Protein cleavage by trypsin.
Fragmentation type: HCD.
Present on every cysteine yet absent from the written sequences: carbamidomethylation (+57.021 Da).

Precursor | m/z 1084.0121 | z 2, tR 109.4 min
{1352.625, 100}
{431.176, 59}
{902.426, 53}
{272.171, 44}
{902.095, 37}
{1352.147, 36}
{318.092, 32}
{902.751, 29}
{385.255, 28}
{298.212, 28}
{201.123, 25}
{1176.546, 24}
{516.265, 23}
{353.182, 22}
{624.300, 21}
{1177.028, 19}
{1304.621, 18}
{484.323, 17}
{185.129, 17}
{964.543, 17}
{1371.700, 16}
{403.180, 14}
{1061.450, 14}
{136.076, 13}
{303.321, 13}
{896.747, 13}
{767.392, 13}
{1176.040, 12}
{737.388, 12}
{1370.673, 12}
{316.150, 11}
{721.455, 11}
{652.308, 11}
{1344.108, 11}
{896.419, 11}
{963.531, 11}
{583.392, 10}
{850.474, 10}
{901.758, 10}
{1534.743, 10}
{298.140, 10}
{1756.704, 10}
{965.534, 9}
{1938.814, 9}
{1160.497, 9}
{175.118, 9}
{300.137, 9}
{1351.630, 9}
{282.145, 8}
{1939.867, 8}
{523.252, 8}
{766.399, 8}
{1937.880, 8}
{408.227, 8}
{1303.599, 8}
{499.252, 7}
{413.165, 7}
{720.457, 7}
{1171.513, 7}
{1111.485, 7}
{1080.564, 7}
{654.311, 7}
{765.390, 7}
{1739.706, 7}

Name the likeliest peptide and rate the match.
ALLLCDENNNCLLTDNFK
Probability: 0.99
Could also be: none

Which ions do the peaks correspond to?
- 185.129: b2
- 298.212: b3
- 408.227: y3
- 523.252: y4
- 624.300: y5
- 737.388: y6
- 850.474: y7
- 1352.625: y11
- 1739.706: y14-17
- 1756.704: y14

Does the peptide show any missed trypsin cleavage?
There are none.

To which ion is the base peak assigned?
m/z 1352.625, ion y11, the last 11 residues (NNNCLLTDNFK), charge 1+.

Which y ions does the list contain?
y3, y4, y5, y6, y7, y11 and y14.

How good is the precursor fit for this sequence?
The theoretical m/z is 1084.0115, which gives an error of +0.5 ppm.